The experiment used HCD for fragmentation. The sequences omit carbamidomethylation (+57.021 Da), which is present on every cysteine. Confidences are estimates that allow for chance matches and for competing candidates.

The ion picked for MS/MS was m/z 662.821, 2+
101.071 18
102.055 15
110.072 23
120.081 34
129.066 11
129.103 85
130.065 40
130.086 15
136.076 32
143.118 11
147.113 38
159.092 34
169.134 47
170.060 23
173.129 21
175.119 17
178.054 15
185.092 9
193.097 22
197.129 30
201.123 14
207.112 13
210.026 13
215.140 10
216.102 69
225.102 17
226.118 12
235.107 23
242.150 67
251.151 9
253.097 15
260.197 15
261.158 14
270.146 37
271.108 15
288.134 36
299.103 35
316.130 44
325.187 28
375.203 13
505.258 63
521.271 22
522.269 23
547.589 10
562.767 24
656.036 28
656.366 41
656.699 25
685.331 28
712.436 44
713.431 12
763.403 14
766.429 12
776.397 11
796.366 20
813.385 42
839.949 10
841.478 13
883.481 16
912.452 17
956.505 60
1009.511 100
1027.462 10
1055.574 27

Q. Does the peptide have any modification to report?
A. None.

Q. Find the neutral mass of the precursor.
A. The calculation (m/z − 1.00728) × 2 returns 1323.627 Da.

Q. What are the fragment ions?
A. 1009.511 (y8), 129.103 (y1-H2O), 505.258 (y8²⁺), 316.130 (b2), 813.385 (y6), 147.113 (y1), 288.134 (a2), 120.081 (immonium F), 159.092 (immonium W), 136.076 (immonium Y), 325.187 (PVQ internal), 685.331 (y5), 522.269 (y4), 796.366 (y6-NH3), 101.071 (immonium Q), 912.452 (y7), 130.086 (y1-NH3), 102.055 (immonium E), 261.158 (y2), 375.203 (y3)

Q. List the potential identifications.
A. WEPVQYFNNK (prob. 0.99)